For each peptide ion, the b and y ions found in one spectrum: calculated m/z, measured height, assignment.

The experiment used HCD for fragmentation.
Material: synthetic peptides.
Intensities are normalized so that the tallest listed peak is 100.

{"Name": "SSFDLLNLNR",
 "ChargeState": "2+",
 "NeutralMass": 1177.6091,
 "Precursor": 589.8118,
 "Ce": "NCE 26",
 "Mz": [175.07, 175.12, 289.16, 322.14, 371.73, 402.25, 429.25, 437.17, 502.78, 516.29, 546.30, 550.25, 629.37, 663.33, 742.46, 777.38, 857.48, 890.46, 1004.55, 1091.58],
 "intensity": [21, 6, 20, 3, 3, 18, 1, 32, 25, 91, 2, 19, 100, 8, 48, 3, 68, 4, 29, 1],
 "label": ["b2", "y1", "y2", "b3", "y6++", "y3", "y7++", "b4", "y8++", "y4", "y9++", "b5", "y5", "b6", "y6", "b7", "y7", "b8", "y8", "y9"]}

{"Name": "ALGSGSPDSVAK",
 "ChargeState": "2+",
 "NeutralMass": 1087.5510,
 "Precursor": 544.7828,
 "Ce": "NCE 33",
 "Mz": [147.11, 185.13, 218.15, 242.15, 308.67, 317.22, 329.18, 386.20, 404.25, 424.21, 452.72, 509.26, 519.28, 616.33, 703.36, 760.38, 847.42, 904.44],
 "intensity": [21, 58, 7, 17, 3, 3, 4, 2, 12, 2, 2, 4, 3, 31, 13, 28, 18, 100],
 "label": ["y1", "b2", "y2", "b3", "y6++", "y3", "b4", "b5", "y4", "y9++", "y10++", "y11++", "y5", "y6", "y7", "y8", "y9", "y10"]}

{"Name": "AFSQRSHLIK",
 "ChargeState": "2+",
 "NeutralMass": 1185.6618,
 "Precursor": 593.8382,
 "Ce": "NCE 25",
 "Mz": [147.11, 219.11, 260.20, 373.28, 407.70, 464.24, 484.79, 520.79, 558.32, 590.30, 814.40, 927.48, 968.56, 1040.56],
 "intensity": [66, 5, 32, 6, 21, 80, 14, 100, 7, 7, 11, 32, 9, 29],
 "label": ["y1", "b2", "y2", "y3", "b7++", "b8++", "y8++", "b9++", "y9++", "b5", "b7", "b8", "y8", "b9"]}

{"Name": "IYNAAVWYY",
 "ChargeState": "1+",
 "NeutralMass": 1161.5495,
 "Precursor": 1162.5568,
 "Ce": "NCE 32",
 "Mz": [182.08, 277.15, 345.14, 391.20, 462.23, 531.22, 533.27, 630.29, 632.34, 701.33, 818.42, 981.48],
 "intensity": [3, 48, 38, 100, 80, 5, 73, 1, 25, 1, 16, 11],
 "label": ["y1", "b2", "y2", "b3", "b4", "y3", "b5", "y4", "b6", "y5", "b7", "b8"]}

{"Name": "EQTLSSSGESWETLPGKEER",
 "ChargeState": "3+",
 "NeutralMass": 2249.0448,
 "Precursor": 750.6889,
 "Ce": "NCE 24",
 "Mz": [175.12, 258.11, 304.16, 358.19, 359.16, 414.73, 433.20, 472.24, 529.78, 559.27, 618.32, 666.33, 715.37, 730.85, 733.34, 759.37, 802.88, 828.46, 846.40, 889.91, 929.51, 946.46, 996.98, 1331.66],
 "intensity": [2, 15, 3, 4, 6, 1, 1, 3, 1, 1, 1, 4, 20, 3, 6, 13, 20, 2, 50, 100, 4, 24, 44, 1],
 "label": ["y1", "b2", "y2", "y6++", "b3", "y7++", "y3", "b4", "y9++", "b5", "y5", "y11++", "y6", "y12++", "b7", "y13++", "y14++", "y7", "y15++", "y16++", "y8", "y17++", "y18++", "y11"]}

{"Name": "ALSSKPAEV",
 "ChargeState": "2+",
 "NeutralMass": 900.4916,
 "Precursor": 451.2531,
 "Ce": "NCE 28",
 "Mz": [118.09, 185.13, 247.13, 272.16, 318.17, 359.19, 415.22, 415.73, 487.29, 543.31, 584.34, 630.35, 655.38, 717.38, 784.42, 830.46],
 "intensity": [12, 29, 2, 3, 1, 1, 35, 1, 1, 6, 1, 10, 1, 100, 8, 2],
 "label": ["y1", "b2", "y2", "b3", "y3", "b4", "y4", "y8++", "b5", "y5", "b6", "y6", "b7", "y7", "b8", "y8"]}

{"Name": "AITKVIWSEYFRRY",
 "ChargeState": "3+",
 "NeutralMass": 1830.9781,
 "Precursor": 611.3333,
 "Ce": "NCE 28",
 "Mz": [182.08, 185.13, 286.18, 338.18, 402.71, 414.27, 510.75, 513.34, 603.79, 626.42, 660.33, 709.86, 773.91, 824.44, 880.98],
 "intensity": [6, 18, 4, 1, 5, 2, 2, 4, 14, 2, 37, 65, 28, 100, 2],
 "label": ["y1", "b2", "b3", "y2", "y5++", "b4", "y7++", "b5", "y8++", "b6", "y9++", "y10++", "y11++", "y12++", "y13++"]}

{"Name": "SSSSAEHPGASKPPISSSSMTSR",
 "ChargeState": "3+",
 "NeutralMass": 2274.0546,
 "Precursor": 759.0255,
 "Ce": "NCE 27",
 "Mz": [175.07, 526.76, 575.28, 612.29, 682.85, 686.27, 717.35, 760.87, 795.40, 842.37, 863.93, 911.39, 928.45, 1007.49, 1051.00, 1052.50, 1126.51, 1149.56],
 "intensity": [4, 6, 100, 15, 5, 22, 10, 4, 63, 17, 14, 4, 6, 4, 6, 19, 28, 23],
 "label": ["b2", "y10++", "y11++", "b13++", "y13++", "b7", "b15++", "b16++", "y16++", "y8", "y17++", "b10", "y18++", "y20++", "y21++", "y10", "b12", "y11"]}

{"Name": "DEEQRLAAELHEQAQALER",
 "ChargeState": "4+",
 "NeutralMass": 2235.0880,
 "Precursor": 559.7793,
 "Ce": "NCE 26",
 "Mz": [175.12, 209.13, 244.65, 245.08, 304.16, 308.67, 329.64, 374.12, 386.19, 417.25, 421.70, 457.22, 465.57, 488.28, 502.18, 517.25, 540.93, 541.27, 578.98, 597.81, 607.29, 616.34, 621.67, 658.28, 662.34, 664.68, 687.38, 697.85, 707.69, 733.37, 771.36, 775.37, 789.92, 810.88, 815.44, 842.40, 874.91, 910.43, 913.44, 944.48, 1042.48],
 "intensity": [3, 2, 1, 23, 5, 2, 6, 3, 3, 10, 4, 1, 1, 23, 1, 1, 2, 7, 7, 10, 1, 9, 26, 8, 6, 100, 3, 33, 5, 15, 4, 7, 3, 10, 4, 2, 4, 2, 1, 4, 1],
 "label": ["y1", "y3++", "y4++", "b2", "y2", "y5++", "b5++", "b3", "b6++", "y3", "b7++", "b8++", "y12+++", "y4", "b4", "b13+++", "b14+++", "y9++", "y15+++", "y10++", "b16+++", "y5", "y16+++", "b5", "y11++", "y17+++", "y6", "y12++", "y18+++", "y13++", "b6", "b13++", "y14++", "b14++", "y7", "b7", "b15++", "b16++", "b8", "y8", "b9"]}

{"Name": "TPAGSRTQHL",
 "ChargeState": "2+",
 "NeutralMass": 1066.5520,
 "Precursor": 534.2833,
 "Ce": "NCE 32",
 "Mz": [199.11, 269.16, 399.71, 435.23, 468.74, 483.76, 798.42, 799.41, 869.46],
 "intensity": [16, 24, 8, 19, 31, 100, 37, 41, 62],
 "label": ["b2", "y2", "y7++", "y8++", "b9++", "y9++", "y7", "b8", "y8"]}

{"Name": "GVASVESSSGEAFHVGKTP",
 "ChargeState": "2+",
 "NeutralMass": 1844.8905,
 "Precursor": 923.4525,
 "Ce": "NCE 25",
 "Mz": [116.07, 157.10, 217.12, 228.13, 315.17, 345.21, 402.23, 414.23, 501.30, 543.28, 630.31, 638.36, 652.32, 716.84, 717.34, 766.37, 785.43, 804.37, 809.89, 815.40, 845.41, 856.47, 861.39, 865.92, 894.94, 985.51, 990.44, 1042.53, 1061.47, 1129.56, 1208.54, 1216.60, 1303.63, 1345.60, 1432.67, 1444.67, 1501.69, 1531.74, 1618.77, 1629.79, 1689.81],
 "intensity": [1, 4, 7, 6, 11, 3, 19, 6, 8, 6, 4, 12, 1, 4, 4, 5, 6, 2, 12, 14, 13, 8, 1, 100, 1, 2, 3, 8, 3, 8, 3, 11, 16, 6, 14, 10, 1, 2, 2, 1, 1],
 "label": ["y1", "b2", "y2", "b3", "b4", "y3", "y4", "b5", "y5", "b6", "b7", "y6", "y13++", "y14++", "b8", "y15++", "y7", "b9", "y16++", "b17++", "y17++", "y8", "b10", "b18++", "y18++", "y9", "b11", "y10", "b12", "y11", "b13", "y12", "y13", "b14", "y14", "b15", "b16", "y15", "y16", "b17", "y17"]}